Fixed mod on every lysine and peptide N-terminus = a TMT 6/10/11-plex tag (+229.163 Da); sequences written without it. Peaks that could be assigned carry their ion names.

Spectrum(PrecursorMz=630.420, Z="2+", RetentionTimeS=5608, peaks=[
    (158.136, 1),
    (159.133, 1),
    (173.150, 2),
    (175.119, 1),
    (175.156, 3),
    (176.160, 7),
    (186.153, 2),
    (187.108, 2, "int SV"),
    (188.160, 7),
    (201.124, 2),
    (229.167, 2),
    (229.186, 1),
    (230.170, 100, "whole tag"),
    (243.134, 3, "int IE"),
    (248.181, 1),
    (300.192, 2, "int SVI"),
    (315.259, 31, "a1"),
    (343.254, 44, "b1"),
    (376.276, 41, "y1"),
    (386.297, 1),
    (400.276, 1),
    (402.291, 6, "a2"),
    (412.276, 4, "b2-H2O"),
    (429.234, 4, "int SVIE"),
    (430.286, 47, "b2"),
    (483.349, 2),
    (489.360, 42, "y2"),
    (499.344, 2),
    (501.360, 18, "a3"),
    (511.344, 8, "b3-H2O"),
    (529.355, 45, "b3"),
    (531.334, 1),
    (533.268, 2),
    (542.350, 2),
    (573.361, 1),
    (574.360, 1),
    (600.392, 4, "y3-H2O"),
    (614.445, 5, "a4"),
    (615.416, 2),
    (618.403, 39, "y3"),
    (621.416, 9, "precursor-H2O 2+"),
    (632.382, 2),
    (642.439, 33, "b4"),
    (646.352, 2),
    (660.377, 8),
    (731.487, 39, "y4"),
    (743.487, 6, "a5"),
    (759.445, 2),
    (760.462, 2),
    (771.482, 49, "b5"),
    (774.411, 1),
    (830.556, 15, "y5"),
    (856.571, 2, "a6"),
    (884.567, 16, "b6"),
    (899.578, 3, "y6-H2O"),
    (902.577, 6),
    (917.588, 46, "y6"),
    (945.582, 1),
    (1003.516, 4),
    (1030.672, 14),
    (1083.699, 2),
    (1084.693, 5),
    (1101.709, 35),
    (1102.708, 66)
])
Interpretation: LSVIELK
Conf.: confident
Share of listed intensity explained: 77%; Bonds covered: 6 of 6; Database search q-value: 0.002; Protein match: Glutathione S transferase O3 (GstO3, Q9VSL2); Organism: Drosophila melanogaster; Precursor neutral mass: 1258.825 Da; Stretches of unproven order: none

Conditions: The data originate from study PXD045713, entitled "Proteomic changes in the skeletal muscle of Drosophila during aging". Sampled organism(s): Drosophila melanogaster. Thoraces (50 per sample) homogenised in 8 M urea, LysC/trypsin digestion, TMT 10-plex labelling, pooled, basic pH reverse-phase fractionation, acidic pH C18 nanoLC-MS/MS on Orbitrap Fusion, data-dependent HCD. Recorded for this sample: run type: fraction series; strain: w1118; material: thorax (skeletal muscle), male; mixed conditions: age 1 week and 8 weeks; fraction: 7. The protease used was trypsin. The peptide ions were fragmented by HCD; the mass spectrometer was Orbitrap Fusion.